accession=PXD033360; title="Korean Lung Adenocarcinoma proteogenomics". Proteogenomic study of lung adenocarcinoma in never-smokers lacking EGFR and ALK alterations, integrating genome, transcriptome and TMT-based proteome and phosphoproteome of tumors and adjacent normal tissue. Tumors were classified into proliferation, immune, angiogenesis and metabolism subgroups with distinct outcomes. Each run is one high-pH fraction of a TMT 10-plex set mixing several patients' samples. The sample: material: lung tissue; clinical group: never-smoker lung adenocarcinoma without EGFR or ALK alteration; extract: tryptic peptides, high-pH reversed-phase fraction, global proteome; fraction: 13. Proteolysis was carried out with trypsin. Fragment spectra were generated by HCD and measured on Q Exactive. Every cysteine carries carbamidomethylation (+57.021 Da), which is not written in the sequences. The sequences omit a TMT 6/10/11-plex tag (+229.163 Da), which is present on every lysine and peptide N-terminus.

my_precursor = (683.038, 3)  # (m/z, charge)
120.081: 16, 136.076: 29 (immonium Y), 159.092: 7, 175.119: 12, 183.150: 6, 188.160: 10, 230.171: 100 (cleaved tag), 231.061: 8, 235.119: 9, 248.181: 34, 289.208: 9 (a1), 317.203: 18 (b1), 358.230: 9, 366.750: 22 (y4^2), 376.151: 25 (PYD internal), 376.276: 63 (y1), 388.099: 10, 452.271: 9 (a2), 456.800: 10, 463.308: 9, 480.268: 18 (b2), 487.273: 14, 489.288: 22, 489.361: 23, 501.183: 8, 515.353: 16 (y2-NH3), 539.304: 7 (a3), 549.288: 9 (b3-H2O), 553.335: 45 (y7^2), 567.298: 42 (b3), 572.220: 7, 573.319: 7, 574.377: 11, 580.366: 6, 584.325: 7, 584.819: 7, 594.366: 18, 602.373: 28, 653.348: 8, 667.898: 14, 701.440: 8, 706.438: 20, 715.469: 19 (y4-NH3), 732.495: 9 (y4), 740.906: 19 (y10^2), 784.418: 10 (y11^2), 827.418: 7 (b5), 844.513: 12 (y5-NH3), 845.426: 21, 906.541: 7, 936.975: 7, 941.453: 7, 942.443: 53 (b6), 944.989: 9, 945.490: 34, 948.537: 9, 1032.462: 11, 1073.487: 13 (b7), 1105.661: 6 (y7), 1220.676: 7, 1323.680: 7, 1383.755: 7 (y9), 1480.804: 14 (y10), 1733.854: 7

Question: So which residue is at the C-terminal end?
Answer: Lysine, symbol K.

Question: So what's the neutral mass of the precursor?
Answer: Computed: 2046.092 Da. Method: (m/z − 1.00728) × 3.

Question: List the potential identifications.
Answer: SYSPYDMLESIRK (very strong)

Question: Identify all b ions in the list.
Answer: b1, b2, b3, b5, b6 and b7.

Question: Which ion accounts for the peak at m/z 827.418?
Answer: The signal at m/z 827.418 corresponds to b5, namely the first 5 residues (SYSPY), charge 1+.